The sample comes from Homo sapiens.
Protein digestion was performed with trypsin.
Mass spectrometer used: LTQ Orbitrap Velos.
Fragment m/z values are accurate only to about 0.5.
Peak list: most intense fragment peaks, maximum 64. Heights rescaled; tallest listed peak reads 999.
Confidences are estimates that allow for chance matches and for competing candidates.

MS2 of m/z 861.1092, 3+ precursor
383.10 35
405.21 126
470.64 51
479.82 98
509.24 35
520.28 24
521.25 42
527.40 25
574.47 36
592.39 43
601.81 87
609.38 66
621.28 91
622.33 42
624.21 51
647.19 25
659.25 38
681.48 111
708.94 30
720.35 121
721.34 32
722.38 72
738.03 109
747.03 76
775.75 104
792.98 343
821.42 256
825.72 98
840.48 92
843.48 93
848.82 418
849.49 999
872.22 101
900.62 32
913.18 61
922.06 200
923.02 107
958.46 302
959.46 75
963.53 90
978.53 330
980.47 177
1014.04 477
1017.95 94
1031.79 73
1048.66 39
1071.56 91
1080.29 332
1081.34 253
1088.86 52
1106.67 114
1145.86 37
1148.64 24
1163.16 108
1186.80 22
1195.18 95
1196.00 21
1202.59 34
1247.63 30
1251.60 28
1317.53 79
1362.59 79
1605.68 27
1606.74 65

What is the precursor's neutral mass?
Multiplying (m/z − 1.00728) by 3 gives a neutral mass of 2580.306 Da.

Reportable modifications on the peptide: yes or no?
Yes. To be listed: carbamidomethylation on K4.

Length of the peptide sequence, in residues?
22 residues.

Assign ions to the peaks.
405.21: y3+, 479.82: y8++, 520.28: y4+, 601.81: y10++, 621.28: y5+, 622.33: y5+ 13C, 659.25: y11++, 681.48: b12-H2O++, 708.94: y12++, 720.35: y6+, 722.38: b6-NH3+, 738.03: y19+++, 747.03: b13-H2O++, 775.75: y20+++, 792.98: y14++, 821.42: y7+, 840.48: a7+, 872.22: b15-H2O++, 922.06: y16++, 958.46: y8+, 959.46: y8+ 13C, 978.53: y17++, 980.47: b8-NH3+, 1014.04: y18++, 1031.79: b18++, 1071.56: y9+, 1080.29: b19-H2O++, 1106.67: y19++, 1148.64: b10-NH3+, 1163.16: y20++, 1195.18: b21-H2O++, 1202.59: y10+, 1247.63: b11-NH3+, 1317.53: y11+

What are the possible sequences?
QQIK[Carbamidomethyl]ALEEPAVDMLHTVTDMVR (very likely, 90%)

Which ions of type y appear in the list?
y3, y4, y5, y6, y7, y8, y9, y10, y11, y12, y14, y16, y17, y18, y19 and y20.

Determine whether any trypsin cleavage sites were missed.
Count: 0.